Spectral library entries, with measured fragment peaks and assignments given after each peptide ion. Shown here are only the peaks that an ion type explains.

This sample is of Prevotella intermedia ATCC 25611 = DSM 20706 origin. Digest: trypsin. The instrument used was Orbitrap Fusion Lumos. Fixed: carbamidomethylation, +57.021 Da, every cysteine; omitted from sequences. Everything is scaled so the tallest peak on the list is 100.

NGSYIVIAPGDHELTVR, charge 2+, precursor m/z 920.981
136.076 = 6 <immonium Y>
172.072 = 7 <b2>
175.119 = 4 <y1>
231.109 = 4 <a3>
241.093 = 26 <b3-18>
243.134 = 4 <int. EL>
259.104 = 11 <b3>
270.109 = 4 <int. PGD>
308.124 = 3 <int. GSY>
364.187 = 3 <int. SYI>
375.237 = 4 <y3>
394.172 = 4 <a4>
404.157 = 28 <b4-18>
405.141 = 6 <b4-17>
421.209 = 4 <int. GSYI>
422.167 = 16 <b4>
488.319 = 5 <y4>
507.256 = 8 <a5>
512.266 = 10 <y9^2+>
517.240 = 4 <b5-18>
518.226 = 9 <b5-17>
535.252 = 12 <b5>
536.208 = 3 <int. PGDHE>
547.785 = 5 <y10^2+>
606.326 = 4 <a6>
616.309 = 7 <b6-18>
617.295 = 8 <b6-17>
634.319 = 8 <b6>
754.421 = 38 <y6>
869.455 = 3 <y7>
926.468 = 6 <y8>
1006.498 = 5 <y9-17>
1023.522 = 100 <y9>
1076.549 = 4 <y10-18>
1094.560 = 74 <y10>
1207.643 = 61 <y11>
1306.710 = 42 <y12>
1419.799 = 13 <y13>
1582.866 = 4 <y14>
Assignment confidence: 99%

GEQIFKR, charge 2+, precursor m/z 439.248
84.044 = 13 <immonium E-18>
84.081 = 47 <immonium K-17>
86.096 = 45 <immonium L/I>
101.071 = 58 <immonium Q>
102.055 = 9 <immonium E>
120.081 = 14 <immonium F>
159.076 = 71 <a2>
175.119 = 70 <y1>
187.072 = 56 <b2>
276.171 = 7 <int. FK>
286.188 = 6 <y2-17>
297.121 = 8 <b3-18>
303.214 = 23 <y2>
315.130 = 43 <b3>
337.704 = 53 <y5-17^2+>
346.217 = 12 <y5^2+>
401.733 = 20 <y6-18^2+>
433.257 = 6 <y3-17>
450.283 = 100 <y3>
563.367 = 91 <y4>
674.399 = 37 <y5-17>
691.425 = 78 <y5>
Assignment confidence: 99%